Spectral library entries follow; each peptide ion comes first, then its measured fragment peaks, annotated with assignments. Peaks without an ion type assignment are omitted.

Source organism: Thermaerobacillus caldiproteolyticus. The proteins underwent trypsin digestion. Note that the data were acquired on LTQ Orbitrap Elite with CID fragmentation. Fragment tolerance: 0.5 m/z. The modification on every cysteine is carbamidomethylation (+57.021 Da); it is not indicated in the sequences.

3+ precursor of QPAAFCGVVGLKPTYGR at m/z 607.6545
351.16  16 b4-NH3+
496.00  10 y9++ or y4+
498.26  19 b5-NH3+
532.94  20 y15+++
574.03  20 y11++
593.32  39 y5+
594.29  9 y5+ isotope
654.04  86 y12++
727.63  100 y13++
763.17  12 y14++
798.61  51 y15++
891.58  9 y8+
1082.57  17 b11-H2O+
1083.57  10 b11-H2O+ isotope
Estimated probability: 0.99

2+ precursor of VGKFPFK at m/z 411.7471
129.04  12 a2+ or y1-H2O+
147.02  10 y1+
333.77  23 y5++
362.37  24 y6++
391.21  17 y3+
402.63  100 parent-H2O++
432.25  15 b4+
520.22  6 y4-H2O+
538.28  29 y4+
539.27  10 y4+ isotope
666.38  11 y5+
676.37  18 b6+
677.39  9 b6+ isotope
723.48  36 y6+
724.45  15 y6+ isotope
Estimated probability: 0.99